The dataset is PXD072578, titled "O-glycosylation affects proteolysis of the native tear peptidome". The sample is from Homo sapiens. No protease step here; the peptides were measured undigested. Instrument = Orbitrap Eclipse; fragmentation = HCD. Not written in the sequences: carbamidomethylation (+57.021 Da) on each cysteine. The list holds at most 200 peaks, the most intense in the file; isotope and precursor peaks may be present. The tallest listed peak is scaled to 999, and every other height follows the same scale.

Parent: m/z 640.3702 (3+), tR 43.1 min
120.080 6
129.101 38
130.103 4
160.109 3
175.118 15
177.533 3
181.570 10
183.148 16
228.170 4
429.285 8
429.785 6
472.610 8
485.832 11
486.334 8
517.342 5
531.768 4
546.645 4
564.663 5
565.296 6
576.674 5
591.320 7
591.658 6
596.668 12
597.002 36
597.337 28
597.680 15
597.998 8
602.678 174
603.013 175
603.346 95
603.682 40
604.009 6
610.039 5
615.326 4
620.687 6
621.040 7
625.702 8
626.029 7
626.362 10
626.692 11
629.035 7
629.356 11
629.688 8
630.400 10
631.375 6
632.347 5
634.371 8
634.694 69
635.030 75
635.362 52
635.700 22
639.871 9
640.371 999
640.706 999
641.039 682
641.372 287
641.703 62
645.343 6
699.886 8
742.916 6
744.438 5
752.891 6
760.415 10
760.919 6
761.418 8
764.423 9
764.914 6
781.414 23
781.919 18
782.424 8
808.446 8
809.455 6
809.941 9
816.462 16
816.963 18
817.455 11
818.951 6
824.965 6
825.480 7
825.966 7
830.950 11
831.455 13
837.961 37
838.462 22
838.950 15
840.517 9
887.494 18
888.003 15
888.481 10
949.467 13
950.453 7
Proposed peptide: KVFERCELARTLKRL
Confidence: 0.90
Modified residues: only the fixed ones; Error: -2.4 ppm; Share of listed intensity explained: 75%; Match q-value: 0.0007; Neutral mass: 1918.089 Da; Order taken from the database: K1-V2, F3-E7, A9-R10, T11-K13, R14-L15
Peak assignments:
  120.080 Imm-F
  228.170 b2
  429.285 y7++
  429.785 y7++ isotope
  485.832 y8++
  486.334 y8++ isotope
  531.768 b8++
  634.371 parent-H2O+++
  634.694 parent-NH3+++
  635.030 parent-NH3+++ isotope
  635.362 parent-NH3+++ 2nd isotope
  635.700 parent-NH3+++ 3rd isotope
  640.371 parent+++
  640.706 parent+++ isotope
  641.039 parent+++ 2nd isotope
  641.372 parent+++ 3rd isotope
  645.343 b10++
  764.423 y12-NH3++
  816.462 b13++
  816.963 b13++ isotope
  837.961 y13-NH3++
  838.462 y13-NH3++ isotope
  887.494 y14-NH3++
  888.003 y14-NH3++ isotope
  949.467 b7